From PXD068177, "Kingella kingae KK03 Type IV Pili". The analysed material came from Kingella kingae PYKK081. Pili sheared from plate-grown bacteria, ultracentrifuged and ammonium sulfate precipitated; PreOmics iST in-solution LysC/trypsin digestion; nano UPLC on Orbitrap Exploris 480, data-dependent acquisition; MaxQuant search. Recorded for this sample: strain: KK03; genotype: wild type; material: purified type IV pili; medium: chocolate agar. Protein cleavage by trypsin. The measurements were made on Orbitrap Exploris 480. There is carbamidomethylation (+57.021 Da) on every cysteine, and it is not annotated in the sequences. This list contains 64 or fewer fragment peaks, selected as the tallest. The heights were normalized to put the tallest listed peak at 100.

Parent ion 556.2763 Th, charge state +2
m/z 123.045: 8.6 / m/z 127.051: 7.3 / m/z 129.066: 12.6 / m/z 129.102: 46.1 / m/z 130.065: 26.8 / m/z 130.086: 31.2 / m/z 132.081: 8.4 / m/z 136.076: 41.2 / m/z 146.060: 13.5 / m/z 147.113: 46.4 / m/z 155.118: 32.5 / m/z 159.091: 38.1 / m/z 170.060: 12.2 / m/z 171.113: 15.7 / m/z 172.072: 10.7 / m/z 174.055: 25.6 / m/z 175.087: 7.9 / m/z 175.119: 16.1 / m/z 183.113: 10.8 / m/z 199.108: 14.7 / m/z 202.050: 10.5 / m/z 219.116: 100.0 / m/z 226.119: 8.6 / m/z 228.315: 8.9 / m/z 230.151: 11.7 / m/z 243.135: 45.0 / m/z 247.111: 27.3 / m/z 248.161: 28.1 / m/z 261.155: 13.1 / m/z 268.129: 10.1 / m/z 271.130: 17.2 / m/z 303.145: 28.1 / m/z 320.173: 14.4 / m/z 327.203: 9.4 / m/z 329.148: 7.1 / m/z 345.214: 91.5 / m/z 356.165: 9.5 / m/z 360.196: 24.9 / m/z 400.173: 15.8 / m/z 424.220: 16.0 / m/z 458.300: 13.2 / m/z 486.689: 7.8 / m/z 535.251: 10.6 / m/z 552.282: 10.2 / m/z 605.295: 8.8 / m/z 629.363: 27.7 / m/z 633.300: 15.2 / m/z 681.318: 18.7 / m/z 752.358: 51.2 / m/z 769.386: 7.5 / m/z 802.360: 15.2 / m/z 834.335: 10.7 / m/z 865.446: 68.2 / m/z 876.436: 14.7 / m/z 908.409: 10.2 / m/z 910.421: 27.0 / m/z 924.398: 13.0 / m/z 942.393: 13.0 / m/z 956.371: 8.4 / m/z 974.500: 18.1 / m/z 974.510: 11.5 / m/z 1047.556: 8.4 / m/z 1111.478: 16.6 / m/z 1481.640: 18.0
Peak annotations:
- 129.102: y1-H2O+
- 130.086: y1-NH3+
- 136.076: immonium Y
- 147.113: y1+
- 183.113: b2-CH4SO+
- 219.116: a2+
- 247.111: b2+
- 261.155: y2+
- 268.129: y4-NH3++
- 329.148: internal AEQ
- 360.196: b3+
- 424.220: y3+
- 535.251: y4-NH3+
- 552.282: y4+
- 681.318: y5+
- 752.358: y6+
- 865.446: y7+
Matches:
1) M(+15.99)VLAEQYNK: 99%
PTMs: oxidation on M1
Calculated monoisotopic mass: 1110.5379 Da
From protein: Uncharacterized protein (NCTC10529_01597, A0AAX2J5V4)
Measured neutral mass: 1110.538 Da